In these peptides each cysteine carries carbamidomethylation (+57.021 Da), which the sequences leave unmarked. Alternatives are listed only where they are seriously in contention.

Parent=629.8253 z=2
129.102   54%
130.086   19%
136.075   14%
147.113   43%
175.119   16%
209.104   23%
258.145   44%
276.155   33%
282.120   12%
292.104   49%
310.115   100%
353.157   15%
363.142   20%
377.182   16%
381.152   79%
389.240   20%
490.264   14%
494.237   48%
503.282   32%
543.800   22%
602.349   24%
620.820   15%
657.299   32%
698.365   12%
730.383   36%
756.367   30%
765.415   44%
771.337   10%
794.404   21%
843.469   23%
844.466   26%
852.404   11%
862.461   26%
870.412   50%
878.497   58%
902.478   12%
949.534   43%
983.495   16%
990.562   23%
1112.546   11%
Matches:
1. GDHAIYVNIEK, very high
Theoretical neutral mass: 1257.6354 Da | Precursor mass error: +0.6 ppm | Intensity explained: 83% | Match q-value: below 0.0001 | From protein: Uncharacterized protein (Fjoh_3246, A5FEV3) | Residues: 85-95 | Neutral mass: 1257.636 Da
Assignments: [(129.102, "y1-H2O"), (130.086, "y1-NH3"), (136.075, "Y immonium"), (147.113, "y1"), (209.104, "int. HA"), (258.145, "y2-H2O"), (276.155, "y2"), (282.120, "a3"), (292.104, "b3-H2O"), (310.115, "b3"), (353.157, "a4"), (363.142, "b4-H2O"), (377.182, "int. YVN"), (381.152, "b4"), (389.240, "y3"), (490.264, "int. IYVN"), (494.237, "b5"), (503.282, "y4"), (543.800, "y9++"), (602.349, "y5"), (620.820, "prec-H2O++"), (657.299, "b6"), (756.367, "b7"), (765.415, "y6"), (852.404, "b8-H2O"), (870.412, "b8"), (878.497, "y7"), (949.534, "y8"), (983.495, "b9"), (1112.546, "b10")]

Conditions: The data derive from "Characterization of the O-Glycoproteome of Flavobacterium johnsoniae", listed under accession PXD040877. organism=Flavobacterium johnsoniae UW101. Experimental condition: strain: UW101; extract: SDS-PAGE gel bands, trypsin digest. The proteins underwent trypsin digestion. Measurements were performed with Orbitrap Fusion Lumos as the instrument.